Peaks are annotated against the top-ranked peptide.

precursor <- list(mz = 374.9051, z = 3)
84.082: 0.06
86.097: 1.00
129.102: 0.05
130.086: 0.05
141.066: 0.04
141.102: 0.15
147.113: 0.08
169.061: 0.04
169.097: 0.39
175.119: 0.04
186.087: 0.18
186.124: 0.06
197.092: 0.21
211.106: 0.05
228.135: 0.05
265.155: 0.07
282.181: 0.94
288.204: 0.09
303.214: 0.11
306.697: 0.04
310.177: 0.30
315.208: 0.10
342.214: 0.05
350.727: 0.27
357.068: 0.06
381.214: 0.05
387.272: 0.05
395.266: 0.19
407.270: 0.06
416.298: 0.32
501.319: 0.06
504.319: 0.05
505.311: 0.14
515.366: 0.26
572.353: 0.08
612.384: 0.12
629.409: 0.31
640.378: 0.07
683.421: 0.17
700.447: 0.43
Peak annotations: 147.113 (y_1 +K), 303.214 (y_2 +R), 416.298 (y_3 +I), 515.366 (y_4 +V), 629.409 (y_5 +N), 315.208 (y_5^2+), 700.447 (y_6 +A), 350.727 (y_6^2+), 407.270 (y_7^2+ +L), 505.311 (y_9^2+ +N(-17.03)V), 211.106 (b_2 +LN(-17.03)), 310.177 (b_3 +V), 129.102 (y_1-18), 130.086 (y_1-17), 612.384 (y_5-17), 306.697 (y_5-17^2+), 683.421 (y_6-17), 342.214 (y_6-17^2+), 282.181 (a_3), 169.097 (int. N(-17.03)V-28), 186.087 (int. AN), 197.092 (int. N(-17.03)V), 381.214 (int. N(-17.03)VLA), 84.082 (K-17 immonium), 86.097 (L/I immonium)
Best hit: LN(-17.03)VLANVIRK (60%); alternatively none of these (40%)
Neutral mass: 1121.693 Da

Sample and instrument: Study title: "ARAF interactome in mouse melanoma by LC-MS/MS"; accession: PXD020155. Organism(s): Mus musculus. Sample details: strain: NRAS-mutated mouse melanoma cells; material: cultured melanoma cells; medium: HAM F-12 with 10% fetal bovine serum; extract: anti-ARAF immunoprecipitation, on-bead tryptic digest. The protease here was trypsin. MS/MS on Q Exactive HF-X, fragmentation by HCD.